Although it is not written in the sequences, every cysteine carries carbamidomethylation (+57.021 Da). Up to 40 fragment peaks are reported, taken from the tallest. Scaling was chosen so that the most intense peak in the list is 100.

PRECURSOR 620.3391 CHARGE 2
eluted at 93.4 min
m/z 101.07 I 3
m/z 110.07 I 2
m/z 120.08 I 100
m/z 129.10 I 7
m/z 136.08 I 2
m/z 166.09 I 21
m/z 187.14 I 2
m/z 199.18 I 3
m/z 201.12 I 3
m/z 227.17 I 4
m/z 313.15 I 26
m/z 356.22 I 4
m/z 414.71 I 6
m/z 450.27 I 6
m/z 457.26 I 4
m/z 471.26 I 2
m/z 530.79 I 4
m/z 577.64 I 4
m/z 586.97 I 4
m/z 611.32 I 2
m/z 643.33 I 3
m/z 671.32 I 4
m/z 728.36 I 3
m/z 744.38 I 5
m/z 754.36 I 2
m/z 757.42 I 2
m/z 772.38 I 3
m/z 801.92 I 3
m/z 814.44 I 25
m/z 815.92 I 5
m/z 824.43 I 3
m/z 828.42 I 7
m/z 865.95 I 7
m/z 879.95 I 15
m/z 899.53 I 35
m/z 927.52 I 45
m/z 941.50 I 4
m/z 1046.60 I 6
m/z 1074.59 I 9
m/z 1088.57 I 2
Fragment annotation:
| m/z | ion |
|---|---|
| 166.09 | y1 |
| 313.15 | y2 |
| 757.42 | b7 |
| 814.44 | b8 |
| 927.52 | b9 |
| 1074.59 | b10 |
| 899.53 | a9 |
| 1046.60 | a10 |
| 201.12 | internal TV |
| 120.08 | imm F |
Sequences that fit: {"LAERTVSGIFF": "90%"}
Chemical formula: C58H90N14O16
Mass error: -1.8 ppm
Backbone bonds with an ion: 4 of 10
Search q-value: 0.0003
Observed mass: 1238.664 Da
Residues whose order the peaks leave open: L1-S7

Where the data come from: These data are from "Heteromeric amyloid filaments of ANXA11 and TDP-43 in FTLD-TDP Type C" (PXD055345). Taxon: Homo sapiens. Sample conditions: material: prefrontal cortex, sarkosyl-insoluble filament extract; clinical group: FTLD-TDP type C; extract: sarkosyl-insoluble, chymotrypsin digest; fraction: 2. Proteolytic enzyme: chymotrypsin. Fragmentation was carried out by HCD, with Q Exactive Plus as the instrument.